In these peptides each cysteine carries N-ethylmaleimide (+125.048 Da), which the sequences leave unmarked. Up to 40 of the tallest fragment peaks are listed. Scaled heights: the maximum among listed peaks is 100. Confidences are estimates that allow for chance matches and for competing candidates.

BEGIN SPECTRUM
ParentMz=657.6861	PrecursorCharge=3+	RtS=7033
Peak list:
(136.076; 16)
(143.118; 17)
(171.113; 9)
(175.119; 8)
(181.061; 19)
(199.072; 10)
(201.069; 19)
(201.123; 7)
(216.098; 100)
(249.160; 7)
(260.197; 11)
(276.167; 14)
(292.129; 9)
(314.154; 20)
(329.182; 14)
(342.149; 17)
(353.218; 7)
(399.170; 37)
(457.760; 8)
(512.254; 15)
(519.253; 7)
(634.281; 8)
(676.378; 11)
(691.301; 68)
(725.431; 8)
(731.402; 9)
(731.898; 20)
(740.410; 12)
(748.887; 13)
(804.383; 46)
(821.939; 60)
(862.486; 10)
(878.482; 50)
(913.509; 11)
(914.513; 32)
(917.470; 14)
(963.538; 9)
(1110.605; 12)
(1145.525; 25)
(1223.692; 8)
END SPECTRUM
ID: SQIYQQLFTHAEHKLK
Match probability: 0.99
Could also be: nothing close
Mass error: -0.5 ppm | Matched intensity: 46% | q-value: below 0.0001 | Source protein: E3 SUMO-protein ligase RanBP2 (Nup358, A0A0B4K7J2) | Residues: 440-455 | Species: Drosophila melanogaster
Marked peaks: 260.197 = y2; 725.431 = y6; 862.486 = y7; 963.538 = y8; 1110.605 = y9; 1223.692 = y10; 676.378 = y11^2; 740.410 = y12^2; 821.939 = y13^2; 878.482 = y14^2; 216.098 = b2; 329.182 = b3; 731.402 = y12-H2O^2; 731.898 = y12-NH3^2; 199.072 = b2-NH3; 292.129 = int YQ; 136.076 = Y immonium
Further peaks fit a co-eluting peptide: AVCLIGDQDTR, charge 2, m/z 658.32; its peaks: 171.113 = b2; 175.119 = y1; 276.167 = y2; 399.170 = b3; 512.254 = b4; 519.253 = y4; 634.281 = y5; 691.301 = y6; 804.383 = y7; 917.470 = y8; 1145.525 = y9

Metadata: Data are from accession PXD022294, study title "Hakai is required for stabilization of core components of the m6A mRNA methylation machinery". organism=Drosophila melanogaster. Conditions of this sample: strain: S2R+; material: cells; genotype: control knockdown (lacZ dsRNA). Digestion protease: trypsin. The instrument in this experiment was Q Exactive Plus; ions were fragmented by HCD.